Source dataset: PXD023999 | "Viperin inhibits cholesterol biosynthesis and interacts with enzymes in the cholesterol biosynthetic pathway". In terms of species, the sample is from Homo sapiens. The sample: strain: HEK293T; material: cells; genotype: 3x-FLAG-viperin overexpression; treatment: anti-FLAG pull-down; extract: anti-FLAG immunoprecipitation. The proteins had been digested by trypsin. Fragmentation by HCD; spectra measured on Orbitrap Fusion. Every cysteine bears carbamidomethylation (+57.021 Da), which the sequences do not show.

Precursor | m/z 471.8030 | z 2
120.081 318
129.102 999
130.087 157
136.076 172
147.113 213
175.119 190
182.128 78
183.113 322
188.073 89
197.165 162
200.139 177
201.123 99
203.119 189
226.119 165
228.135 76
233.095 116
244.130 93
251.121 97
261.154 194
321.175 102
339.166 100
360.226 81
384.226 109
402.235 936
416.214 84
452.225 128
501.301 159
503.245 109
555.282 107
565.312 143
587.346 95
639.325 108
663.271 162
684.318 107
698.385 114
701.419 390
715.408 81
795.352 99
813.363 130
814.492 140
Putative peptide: KITVVPSAK
Match confidence: 99%
Elemental formula: C43H79N11O12; Calculated monoisotopic mass: 941.5910 Da; Error: +0.5 ppm; Explained intensity: 44%; Cleavages seen: 4 of 8; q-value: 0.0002; Measured neutral mass: 941.591 Da
Fragment assignments: 129.102: y(1)-H2O+; 130.087: y(1)-NH3+; 147.113: y(1)+; 200.139: y(2)-H2O+; 201.123: y(2)-NH3+; 384.226: y(4)-H2O+; 402.235: y(4)+; 501.301: y(5)+; 701.419: y(7)+